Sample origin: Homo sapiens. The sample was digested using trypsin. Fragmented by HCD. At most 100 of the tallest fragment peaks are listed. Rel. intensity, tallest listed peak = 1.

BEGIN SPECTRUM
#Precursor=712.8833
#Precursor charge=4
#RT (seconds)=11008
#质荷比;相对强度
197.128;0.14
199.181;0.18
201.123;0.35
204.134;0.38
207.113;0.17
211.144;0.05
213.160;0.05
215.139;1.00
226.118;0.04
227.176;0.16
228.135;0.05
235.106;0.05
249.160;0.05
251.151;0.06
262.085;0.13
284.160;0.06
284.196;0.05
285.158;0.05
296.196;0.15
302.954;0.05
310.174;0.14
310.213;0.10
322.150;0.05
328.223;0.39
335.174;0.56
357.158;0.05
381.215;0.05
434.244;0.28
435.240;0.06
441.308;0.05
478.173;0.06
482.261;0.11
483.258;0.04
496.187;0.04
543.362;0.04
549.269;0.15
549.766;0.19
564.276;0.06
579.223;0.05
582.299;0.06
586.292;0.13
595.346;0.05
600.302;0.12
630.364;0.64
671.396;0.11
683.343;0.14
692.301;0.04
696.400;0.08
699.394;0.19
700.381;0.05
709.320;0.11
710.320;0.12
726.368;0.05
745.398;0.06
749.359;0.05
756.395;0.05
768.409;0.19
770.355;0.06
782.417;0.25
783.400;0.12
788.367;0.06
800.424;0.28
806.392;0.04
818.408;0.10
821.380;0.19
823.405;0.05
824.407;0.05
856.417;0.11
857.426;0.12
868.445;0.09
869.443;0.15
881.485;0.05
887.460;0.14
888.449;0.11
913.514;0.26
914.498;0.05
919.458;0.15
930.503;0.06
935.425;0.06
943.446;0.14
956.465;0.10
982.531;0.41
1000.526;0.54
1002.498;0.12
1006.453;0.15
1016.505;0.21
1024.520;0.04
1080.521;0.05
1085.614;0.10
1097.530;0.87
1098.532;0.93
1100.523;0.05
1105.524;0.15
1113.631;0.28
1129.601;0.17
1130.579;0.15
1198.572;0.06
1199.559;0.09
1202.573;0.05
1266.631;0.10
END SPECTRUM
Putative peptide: VTDRNITLSLVANPSHLEAADPVVMGK picked at isotope +1
Certainty: highly likely
Chemical formula: C123H207N35O40S | Monoisotopic mass: 2846.4960 Da | Intensity explained: 39% | From protein: 2-oxoglutarate dehydrogenase complex component E1 (OGDH, Q02218) | Protein positions: 361-387 | Protein's organism: Homo sapiens | Residues whose order the peaks leave open: V1-T2, D3-N5, I6-T7, A12-N13, P14-S15, P22-V23, G26-K27
Identified fragments: b2 at 201.123; y2 at 204.134; internal LVA at 284.196; internal VAN at 285.158; internal PVV at 296.196; internal PSH at 322.150; y3 at 335.174; y4 at 434.244; internal PSHLE at 564.276; b5 at 586.292; y6 at 630.364; b13(2+) at 699.394; y7 at 745.398; b7-18 at 782.417; b7-17 at 783.400; b7 at 800.424; y16(2+) at 818.408; y9-18 at 869.443; y9 at 887.460; b8 at 913.514; b9-18 at 982.531; b9 at 1000.526; y10 at 1016.505; b10 at 1113.631; y11 at 1129.601; y12 at 1266.631
Probably co-isolated: TIIITC[Carbamidomethyl]SFTPGSC[Carbamidomethyl]TLTAYK (3+), giving b2 at 215.139; y2 at 310.174; b3 at 328.223; y3 at 381.215; b4 at 441.308; y4 at 482.261; y5 at 595.346; y7 at 856.417; y10 at 1097.530; y11 at 1198.572